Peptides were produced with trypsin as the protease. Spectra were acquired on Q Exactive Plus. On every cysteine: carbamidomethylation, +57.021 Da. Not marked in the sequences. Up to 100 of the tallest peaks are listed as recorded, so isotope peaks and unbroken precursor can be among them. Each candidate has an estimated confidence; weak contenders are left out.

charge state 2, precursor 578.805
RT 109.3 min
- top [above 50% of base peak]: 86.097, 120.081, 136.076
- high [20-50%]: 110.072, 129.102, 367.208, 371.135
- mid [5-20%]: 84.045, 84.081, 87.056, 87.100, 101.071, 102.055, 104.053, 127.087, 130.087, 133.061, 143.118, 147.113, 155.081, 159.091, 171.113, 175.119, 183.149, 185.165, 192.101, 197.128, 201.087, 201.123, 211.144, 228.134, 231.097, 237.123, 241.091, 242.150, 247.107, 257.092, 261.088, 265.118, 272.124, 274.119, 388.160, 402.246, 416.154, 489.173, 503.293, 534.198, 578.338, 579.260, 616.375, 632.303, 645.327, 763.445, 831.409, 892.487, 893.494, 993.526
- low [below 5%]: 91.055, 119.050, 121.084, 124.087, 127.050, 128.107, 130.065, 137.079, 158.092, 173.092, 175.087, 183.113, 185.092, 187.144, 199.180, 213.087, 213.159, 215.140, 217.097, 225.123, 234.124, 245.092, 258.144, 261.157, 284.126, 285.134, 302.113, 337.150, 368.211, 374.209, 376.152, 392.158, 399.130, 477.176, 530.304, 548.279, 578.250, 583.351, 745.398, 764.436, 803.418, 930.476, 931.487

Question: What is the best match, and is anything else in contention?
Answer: YTEFLTGLGR
ID confidence: secure, 99%
Other possibilities: n/a

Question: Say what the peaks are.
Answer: Imm-E-H2O 84.045, Imm-L/I 86.097, Imm-L/I 13C 87.100, Imm-E 102.055, Imm-F 120.081, Imm-F 13C 121.084, Imm-Y 136.076, Imm-Y 13C 137.079, y1-NH3 158.092, y1 175.119, internal-GLG 228.134, a2 237.123, b2-H2O 247.107, b2 265.118, b3-H2O 376.152, y4 402.246, y5 503.293, y6 616.375, y7 763.445, y8 892.487, y8 13C 893.494, y9 993.526

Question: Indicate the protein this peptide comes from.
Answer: Tuberin (Tsc2, Q61037), residues 1572 to 1581.

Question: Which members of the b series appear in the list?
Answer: b2.